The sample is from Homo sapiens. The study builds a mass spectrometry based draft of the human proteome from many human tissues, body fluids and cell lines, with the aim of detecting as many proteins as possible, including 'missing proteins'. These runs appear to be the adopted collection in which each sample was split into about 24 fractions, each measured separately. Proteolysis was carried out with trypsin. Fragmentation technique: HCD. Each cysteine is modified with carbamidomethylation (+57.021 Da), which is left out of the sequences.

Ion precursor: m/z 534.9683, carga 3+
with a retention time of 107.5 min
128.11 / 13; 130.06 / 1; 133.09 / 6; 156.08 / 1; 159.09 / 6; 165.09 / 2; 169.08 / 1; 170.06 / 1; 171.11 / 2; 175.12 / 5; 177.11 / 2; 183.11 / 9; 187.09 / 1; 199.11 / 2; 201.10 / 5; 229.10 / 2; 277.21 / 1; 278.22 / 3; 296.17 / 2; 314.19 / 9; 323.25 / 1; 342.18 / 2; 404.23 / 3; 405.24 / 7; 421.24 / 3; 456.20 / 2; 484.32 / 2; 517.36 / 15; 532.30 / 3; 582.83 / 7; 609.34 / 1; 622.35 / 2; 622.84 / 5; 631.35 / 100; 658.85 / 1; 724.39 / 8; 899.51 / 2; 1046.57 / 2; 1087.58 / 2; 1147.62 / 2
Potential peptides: {"(ac)-LWPTFFERPLVR": "confident, 99%"}
Modified residues: acetylation on the N-terminus | Molecular formula: C79H115N19O17 | Theoretical neutral mass: 1601.8718 Da | Intensity explained: 71% | Source protein: Aldo-keto reductase family 1 member B10 (AKR1B10, O60218) | Species: Homo sapiens | Measured neutral mass: 1601.883 Da | Stretches of unproven order: F5-R8, P9-V11
Fragment ions: a1 128.11, imm W 159.09, internal PT-CO 171.11, y1 175.12, internal PT 199.11, a2 314.19, b2 342.18, y10^3+ 421.24, y4 484.32, y8^2+ 532.30, y9^2+ 582.83, y10-H2O^2+ 622.35, y10-NH3^2+ 622.84, y10^2+ 631.35, y11^2+ 724.39, y7-NH3 899.51, y8-NH3 1046.57, y9-NH3 1147.62